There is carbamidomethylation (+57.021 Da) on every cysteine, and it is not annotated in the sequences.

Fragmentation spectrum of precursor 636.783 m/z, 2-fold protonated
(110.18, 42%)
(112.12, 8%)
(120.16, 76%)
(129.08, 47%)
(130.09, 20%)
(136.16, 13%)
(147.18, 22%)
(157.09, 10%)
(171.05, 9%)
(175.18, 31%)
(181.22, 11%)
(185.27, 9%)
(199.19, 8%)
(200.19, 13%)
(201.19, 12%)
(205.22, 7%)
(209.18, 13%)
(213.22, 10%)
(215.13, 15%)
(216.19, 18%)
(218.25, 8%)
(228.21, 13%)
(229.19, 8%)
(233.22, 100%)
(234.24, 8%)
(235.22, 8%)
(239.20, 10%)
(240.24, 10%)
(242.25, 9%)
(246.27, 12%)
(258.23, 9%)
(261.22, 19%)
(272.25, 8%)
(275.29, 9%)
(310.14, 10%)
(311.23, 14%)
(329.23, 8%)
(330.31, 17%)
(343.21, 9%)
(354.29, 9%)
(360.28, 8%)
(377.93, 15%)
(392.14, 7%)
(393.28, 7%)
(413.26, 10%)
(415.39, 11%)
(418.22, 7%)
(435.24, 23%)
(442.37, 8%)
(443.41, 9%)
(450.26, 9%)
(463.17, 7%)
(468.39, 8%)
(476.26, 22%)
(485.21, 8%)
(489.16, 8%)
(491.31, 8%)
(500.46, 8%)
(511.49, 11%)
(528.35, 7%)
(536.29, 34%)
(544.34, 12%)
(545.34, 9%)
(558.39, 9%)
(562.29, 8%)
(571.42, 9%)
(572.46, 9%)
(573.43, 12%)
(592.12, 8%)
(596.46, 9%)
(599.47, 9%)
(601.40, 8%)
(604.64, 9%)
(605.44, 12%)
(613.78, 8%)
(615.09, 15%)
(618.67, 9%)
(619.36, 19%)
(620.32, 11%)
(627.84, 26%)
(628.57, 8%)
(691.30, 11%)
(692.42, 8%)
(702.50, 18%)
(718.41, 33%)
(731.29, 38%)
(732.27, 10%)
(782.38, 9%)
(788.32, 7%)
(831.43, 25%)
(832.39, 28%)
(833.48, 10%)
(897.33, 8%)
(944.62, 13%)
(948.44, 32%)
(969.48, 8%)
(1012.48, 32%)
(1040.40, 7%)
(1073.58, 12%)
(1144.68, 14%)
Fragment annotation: 147.18 is y(1) +K, 275.29 is y(2) +Q, 435.24 is y(3) +C, 536.29 is y(4) +T, 782.38 is y(6) +M[Oxidation]V, 897.33 is y(7) +D, 1012.48 is y(8) +D, 261.22 is b(2) +FI, 491.31 is b(4) +DD, 129.08 is y(1)-H2O, 258.23 is y(2)-NH3, 418.22 is y(3)-NH3, 233.22 is a(2), 463.17 is a(4), 627.84 is parent-H2O^2
Interpretation: FIDDM[Oxidation]VTCQK, probability 0.99
Modifications: oxidation on M5
Formula: C53H85N13O19S2
Matched intensity: 25%
Cleavages seen: 7 of 9
Species: Salmonella phage
Measured neutral mass: 1271.551 Da

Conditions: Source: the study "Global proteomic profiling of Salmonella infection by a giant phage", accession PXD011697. The material is from Salmonella phage SPN3US. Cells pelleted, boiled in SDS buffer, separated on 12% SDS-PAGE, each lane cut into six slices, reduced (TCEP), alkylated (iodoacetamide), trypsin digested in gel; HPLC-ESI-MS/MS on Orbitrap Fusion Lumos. Protease: trypsin. Measurements were performed with Orbitrap Fusion Lumos as the instrument. Fragment m/z values are accurate only to about 0.5.